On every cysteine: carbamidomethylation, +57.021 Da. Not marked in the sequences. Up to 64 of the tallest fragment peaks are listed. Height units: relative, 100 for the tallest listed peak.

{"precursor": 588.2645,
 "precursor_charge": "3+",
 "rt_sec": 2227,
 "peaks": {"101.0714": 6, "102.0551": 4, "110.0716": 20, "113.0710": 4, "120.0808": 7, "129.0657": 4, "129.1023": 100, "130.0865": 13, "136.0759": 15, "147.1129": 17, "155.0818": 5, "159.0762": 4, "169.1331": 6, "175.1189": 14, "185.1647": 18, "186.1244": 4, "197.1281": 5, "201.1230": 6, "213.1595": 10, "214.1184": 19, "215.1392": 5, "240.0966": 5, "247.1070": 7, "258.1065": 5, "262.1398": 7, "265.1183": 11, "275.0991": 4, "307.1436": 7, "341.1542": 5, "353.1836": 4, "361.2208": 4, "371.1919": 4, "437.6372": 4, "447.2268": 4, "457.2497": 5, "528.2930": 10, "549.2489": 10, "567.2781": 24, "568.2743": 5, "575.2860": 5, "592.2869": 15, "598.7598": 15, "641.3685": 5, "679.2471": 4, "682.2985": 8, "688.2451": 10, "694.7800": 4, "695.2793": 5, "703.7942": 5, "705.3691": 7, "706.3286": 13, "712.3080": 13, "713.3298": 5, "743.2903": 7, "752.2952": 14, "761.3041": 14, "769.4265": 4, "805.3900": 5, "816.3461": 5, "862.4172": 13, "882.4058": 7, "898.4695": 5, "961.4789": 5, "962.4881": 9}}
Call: LKDLETQSQDGTFDK + a calcium ion in place of two protons (+37.947 Da) (site open) (prob. 40%)
Peak assignments: imm Q (101.0714); imm F (120.0808); y1-H2O (129.1023); y1-NH3 (130.0865); y1 (147.1129); y2 (262.1398); y5 (567.2781); b10²⁺ (598.7598); y6 (682.2985); y12-H2O²⁺ (694.7800); y12-NH3²⁺ (695.2793); y12²⁺ (703.7942); y13-H2O²⁺ (752.2952); y13²⁺ (761.3041); y14-H2O²⁺ (816.3461)

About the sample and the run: Proteins were cut into peptides with trypsin. The instrument was Q Exactive HF, and the fragmentation method was HCD.